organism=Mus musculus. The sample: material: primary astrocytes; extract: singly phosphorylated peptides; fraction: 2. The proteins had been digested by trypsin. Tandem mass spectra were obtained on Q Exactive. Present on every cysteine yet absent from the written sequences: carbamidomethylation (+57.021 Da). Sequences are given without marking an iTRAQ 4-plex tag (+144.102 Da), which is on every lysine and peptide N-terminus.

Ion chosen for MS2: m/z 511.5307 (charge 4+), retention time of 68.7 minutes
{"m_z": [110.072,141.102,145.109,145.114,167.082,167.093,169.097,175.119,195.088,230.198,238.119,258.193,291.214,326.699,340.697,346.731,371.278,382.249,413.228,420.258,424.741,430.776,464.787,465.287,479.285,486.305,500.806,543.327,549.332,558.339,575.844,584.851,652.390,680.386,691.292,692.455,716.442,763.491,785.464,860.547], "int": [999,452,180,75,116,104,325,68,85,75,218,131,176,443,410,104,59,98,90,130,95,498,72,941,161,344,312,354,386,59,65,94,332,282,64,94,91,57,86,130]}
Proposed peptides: {"LLDGHPAPAS[Phospho]PAKEK": "confident"}
Formula: C80[13C]9H148N22[15N]3O27P | Explained intensity: 82% | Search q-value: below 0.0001 | From protein: Transmembrane protein 176B (Tmem176b, Q9R1Q6) | Location: 244-258 | Taxon: Mus musculus | Observed mass: 2042.094 Da
Identified fragments: H immonium (110.072), internal-PA-CO (141.102), whole tag (145.109), internal-GH-CO (167.093), internal-PA (169.097), internal-GH (195.088), a1 (230.198), b1 (258.193), y1 (291.214), b5^2 (340.697), y3^2 (346.731), b2 (371.278), y4^2 (382.249), y2 (420.258), b7^2 (424.741), y5^2 (430.776), y6-H3PO4^2 (465.287), b3 (486.305), y7-H3PO4^2 (500.806), b4 (543.327), y8-H3PO4^2 (549.332), y9-H3PO4^2 (584.851), a5 (652.390), b5 (680.386), y3 (692.455), y4 (763.491), y5 (860.547)